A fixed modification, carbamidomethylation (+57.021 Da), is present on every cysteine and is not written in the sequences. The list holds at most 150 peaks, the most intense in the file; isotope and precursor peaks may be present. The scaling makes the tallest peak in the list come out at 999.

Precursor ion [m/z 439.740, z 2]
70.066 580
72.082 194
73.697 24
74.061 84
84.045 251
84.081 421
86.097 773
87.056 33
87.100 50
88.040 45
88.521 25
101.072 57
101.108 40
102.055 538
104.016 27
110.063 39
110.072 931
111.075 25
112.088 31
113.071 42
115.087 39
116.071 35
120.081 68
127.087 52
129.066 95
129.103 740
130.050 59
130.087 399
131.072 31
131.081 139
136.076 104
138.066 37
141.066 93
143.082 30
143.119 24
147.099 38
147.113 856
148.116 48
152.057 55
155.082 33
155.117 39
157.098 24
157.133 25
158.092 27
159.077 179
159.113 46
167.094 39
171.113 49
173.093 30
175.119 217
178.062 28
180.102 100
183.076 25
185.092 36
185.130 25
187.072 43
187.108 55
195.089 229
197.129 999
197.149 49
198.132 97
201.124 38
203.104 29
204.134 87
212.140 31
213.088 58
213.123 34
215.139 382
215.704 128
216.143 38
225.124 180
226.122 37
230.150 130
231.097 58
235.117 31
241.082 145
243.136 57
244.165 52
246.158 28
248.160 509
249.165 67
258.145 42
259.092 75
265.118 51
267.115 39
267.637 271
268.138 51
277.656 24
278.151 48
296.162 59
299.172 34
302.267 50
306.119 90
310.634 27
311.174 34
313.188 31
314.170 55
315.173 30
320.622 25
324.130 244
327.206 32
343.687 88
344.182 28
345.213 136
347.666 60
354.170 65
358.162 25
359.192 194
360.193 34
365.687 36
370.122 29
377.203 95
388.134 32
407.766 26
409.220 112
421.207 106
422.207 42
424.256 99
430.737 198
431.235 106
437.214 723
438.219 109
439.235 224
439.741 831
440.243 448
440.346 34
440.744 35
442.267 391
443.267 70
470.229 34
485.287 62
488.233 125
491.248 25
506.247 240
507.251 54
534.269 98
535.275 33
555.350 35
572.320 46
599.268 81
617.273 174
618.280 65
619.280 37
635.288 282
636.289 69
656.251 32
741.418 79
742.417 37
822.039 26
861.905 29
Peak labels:
147.113 y1
248.160 y2
345.213 y3
442.267 y4
555.350 y5
741.418 y7
195.089 b2
324.130 b3
437.214 b4
534.269 b5
267.637 b5^2
129.103 y1-H2O
130.087 y1-NH3
230.150 y2-H2O
327.206 y3-H2O
424.256 y4-H2O
213.123 y4-NH3^2
306.119 b3-H2O
167.094 a2
409.220 a4
430.737 precursor-H2O^2
439.741 precursor^2
159.077 internal GE-CO
187.072 internal GE
215.139 internal EI-CO
225.124 internal EI-H2O
243.136 internal EI
278.151 internal PPT-H2O
296.162 internal PPT
70.066 imm P
74.061 imm T
84.045 imm E-H2O
84.081 imm K-NH3
86.097 imm L/I
101.108 imm K
102.055 imm E
110.072 imm H
87.100 imm L/I 13C
111.075 imm H 13C
148.116 y1 13C
216.143 internal EI-CO 13C
249.165 y2 13C
268.138 b5^2 13C
431.235 precursor-H2O^2 13C
438.219 b4 13C
440.243 precursor^2 13C
440.744 precursor^2 13C2
443.267 y4 13C
535.275 b5 13C
742.417 y7 13C
Peptide call: HGEIPPTK
Estimated confidence: 99%
Other candidates: n/a
Modifications: none | Share of listed intensity explained: 63% | Cleavages seen: 7 of 7 | Organism: Ectocarpus siliculosus | Neutral mass: 877.465 Da | Stretches of unproven order: none

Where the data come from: Derived from Ectocarpus siliculosus. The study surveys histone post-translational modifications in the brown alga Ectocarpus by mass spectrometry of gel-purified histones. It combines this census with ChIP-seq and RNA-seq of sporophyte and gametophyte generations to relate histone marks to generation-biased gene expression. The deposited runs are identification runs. The sample: strain: Ec32; material: histones from isolated nuclei; extract: acid-extracted histones, SDS-PAGE gel band, protease digest. Proteins were cut into peptides with trypsin. Instrument: Q Exactive HF-X, HCD.